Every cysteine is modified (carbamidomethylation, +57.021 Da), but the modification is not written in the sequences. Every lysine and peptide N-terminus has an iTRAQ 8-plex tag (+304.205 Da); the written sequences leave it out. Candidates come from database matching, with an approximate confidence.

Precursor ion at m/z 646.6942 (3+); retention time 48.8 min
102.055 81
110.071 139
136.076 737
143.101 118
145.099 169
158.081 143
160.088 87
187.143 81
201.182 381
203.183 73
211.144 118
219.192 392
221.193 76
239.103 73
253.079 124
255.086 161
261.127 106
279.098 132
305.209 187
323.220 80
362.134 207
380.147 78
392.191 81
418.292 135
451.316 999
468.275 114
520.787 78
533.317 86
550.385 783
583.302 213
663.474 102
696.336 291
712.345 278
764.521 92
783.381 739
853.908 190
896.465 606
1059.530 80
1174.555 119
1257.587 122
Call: YDEAIYDTLVK, high
Elemental formula: C75[13C]14H140N18[15N]2O27 | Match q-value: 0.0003 | Protein match: Guanine nucleotide exchange factor VAV2 (C7M84_024700, A0A423U096) | Taxon: Penaeus vannamei | Order taken from the database: none
Peak assignments: immonium E 102.06 | immonium Y 136.08 | internal YD 279.10 | tag ion 305.21 | internal YDT-H2O 362.13 | internal YDT 380.15 | y1 451.32 | b1 468.28 | y2 550.39 | b2 583.30 | y3 663.47 | b3 712.35 | y4 764.52 | b4 783.38 | b5 896.47 | b6 1059.53 | b7 1174.56 | b8-H2O 1257.59

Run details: Species: Penaeus vannamei. Recorded for this sample: material: hepatopancreas; treatment: white spot syndrome virus infection; time: 12 h post infection. enzyme=trypsin. Which instrument? Q Exactive HF.